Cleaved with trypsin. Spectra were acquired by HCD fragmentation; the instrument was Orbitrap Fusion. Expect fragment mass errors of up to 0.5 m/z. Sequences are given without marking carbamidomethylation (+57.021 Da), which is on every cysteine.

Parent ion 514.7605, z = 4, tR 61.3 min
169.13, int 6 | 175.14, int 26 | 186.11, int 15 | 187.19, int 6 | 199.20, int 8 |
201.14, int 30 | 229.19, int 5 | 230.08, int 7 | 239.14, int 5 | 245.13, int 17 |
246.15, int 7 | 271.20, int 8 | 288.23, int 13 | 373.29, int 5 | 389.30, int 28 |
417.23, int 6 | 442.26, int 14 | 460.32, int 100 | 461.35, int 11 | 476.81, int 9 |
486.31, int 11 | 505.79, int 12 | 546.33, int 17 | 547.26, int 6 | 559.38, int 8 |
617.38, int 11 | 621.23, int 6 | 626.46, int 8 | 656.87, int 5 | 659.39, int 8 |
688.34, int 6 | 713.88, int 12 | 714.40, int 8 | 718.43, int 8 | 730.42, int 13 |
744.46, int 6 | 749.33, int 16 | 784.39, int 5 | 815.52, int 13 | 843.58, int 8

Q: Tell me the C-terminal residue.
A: Arginine, R.

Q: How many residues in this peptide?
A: Length: 19 residues.

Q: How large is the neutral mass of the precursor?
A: Evaluating 4 × (m/z − 1.00728) gives 2055.013 Da.

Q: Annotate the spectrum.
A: 460.32 = y4, 201.14 = a2, 389.30 = y3, 175.14 = y1, 749.33 = b14^2+, 442.26 = y4-H2O, 815.52 = y8, 288.23 = y2, 713.88 = b13^2+, 461.35 = y4 isotope, 486.31 = b4, 476.81 = y9^2+, 559.38 = y5, 271.20 = y2-NH3, 688.34 = b6, 744.46 = y7, 621.23 = b11^2+, 656.87 = b12^2+, 229.19 = b2

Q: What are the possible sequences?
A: DLKESDSDLTHANAVATIR (99%)

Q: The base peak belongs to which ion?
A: mz=460.32; ion=y4; description=the last 4 residues (ATIR), charge 1+

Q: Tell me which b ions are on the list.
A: b2, b4, b6, b11, b12, b13 and b14.